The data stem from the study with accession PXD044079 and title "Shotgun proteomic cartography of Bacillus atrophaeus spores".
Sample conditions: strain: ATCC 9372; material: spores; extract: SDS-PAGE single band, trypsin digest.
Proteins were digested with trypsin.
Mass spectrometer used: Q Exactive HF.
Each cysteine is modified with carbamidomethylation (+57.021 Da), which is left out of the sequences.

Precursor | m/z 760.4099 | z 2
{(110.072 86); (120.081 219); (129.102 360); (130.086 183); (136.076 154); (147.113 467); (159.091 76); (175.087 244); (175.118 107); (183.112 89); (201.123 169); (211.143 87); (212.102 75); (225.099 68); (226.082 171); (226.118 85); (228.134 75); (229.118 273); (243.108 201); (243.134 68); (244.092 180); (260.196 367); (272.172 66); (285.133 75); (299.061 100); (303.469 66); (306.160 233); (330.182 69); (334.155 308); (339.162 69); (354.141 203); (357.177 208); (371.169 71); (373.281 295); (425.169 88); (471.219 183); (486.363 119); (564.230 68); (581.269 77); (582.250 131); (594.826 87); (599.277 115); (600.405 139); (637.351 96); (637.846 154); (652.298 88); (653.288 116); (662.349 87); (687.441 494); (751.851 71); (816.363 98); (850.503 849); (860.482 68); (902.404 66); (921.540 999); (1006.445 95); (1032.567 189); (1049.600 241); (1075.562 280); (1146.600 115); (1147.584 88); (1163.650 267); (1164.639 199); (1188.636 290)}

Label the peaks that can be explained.
147.113 y1 +K | 260.196 y2 +L | 373.281 y3 +L | 486.363 y4 +L | 600.405 y5 +N | 687.441 y6 +S | 850.503 y7 +Y | 921.540 y8 +A | 1049.600 y9 +Q | 1163.650 y10 +N | 229.118 b2 +LD | 357.177 b3 +Q | 471.219 b4 +N | 599.277 b5 +Q | 129.102 y1-18 | 130.086 y1-17 | 1032.567 y9-17 | 637.351 y11-18^2+ | 637.846 y11-17^2+ | 339.162 b3-18 | 581.269 b5-18 | 582.250 b5-17 | 652.298 b6-18 | 653.288 b6-17 | 902.404 b8-18 | 201.123 a2 | 228.134 internal NL | 243.108 internal QN | 244.092 internal DQ | 371.169 internal QNQ | 136.076 imm. Y

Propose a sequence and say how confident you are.
LDQNQAYSNLLLK
Probability: 99%

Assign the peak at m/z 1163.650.
The signal at m/z 1163.650 corresponds to y10, namely the last 10 residues (NQAYSNLLLK), charge 1+.

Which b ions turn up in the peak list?
b2, b3, b4 and b5.

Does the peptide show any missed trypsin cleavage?
None present.